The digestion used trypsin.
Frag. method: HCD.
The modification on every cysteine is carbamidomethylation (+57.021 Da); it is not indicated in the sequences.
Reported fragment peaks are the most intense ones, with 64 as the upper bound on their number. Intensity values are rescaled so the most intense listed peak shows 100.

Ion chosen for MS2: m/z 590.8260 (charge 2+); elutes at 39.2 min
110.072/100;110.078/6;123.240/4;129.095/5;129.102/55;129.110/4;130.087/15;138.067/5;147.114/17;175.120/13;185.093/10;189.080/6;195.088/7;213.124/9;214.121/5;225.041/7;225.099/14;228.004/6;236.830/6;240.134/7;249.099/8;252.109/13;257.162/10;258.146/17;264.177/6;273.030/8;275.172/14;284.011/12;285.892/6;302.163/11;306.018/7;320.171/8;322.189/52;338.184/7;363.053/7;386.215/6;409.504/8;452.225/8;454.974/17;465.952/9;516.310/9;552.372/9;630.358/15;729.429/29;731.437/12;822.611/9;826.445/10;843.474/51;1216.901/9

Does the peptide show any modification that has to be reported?
No, nothing to report.

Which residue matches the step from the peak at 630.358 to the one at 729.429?
The match is valine (V): gap 99.071, residue mass 99.068.

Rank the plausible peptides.
1. LSHNVNLQQK - 0.99

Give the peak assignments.
110.072 = Imm-H | 129.102 = y1-18 | 130.087 = y1-17 | 147.114 = y1 | 214.121 = int(NV) | 225.099 = int(SH) | 252.109 = int(HN) | 257.162 = y2-18 | 258.146 = y2-17 | 275.172 = y2 | 320.171 = b3-18 | 338.184 = b3 | 452.225 = b4 | 516.310 = y4 | 630.358 = y5 | 729.429 = y6 | 826.445 = y7-17 | 843.474 = y7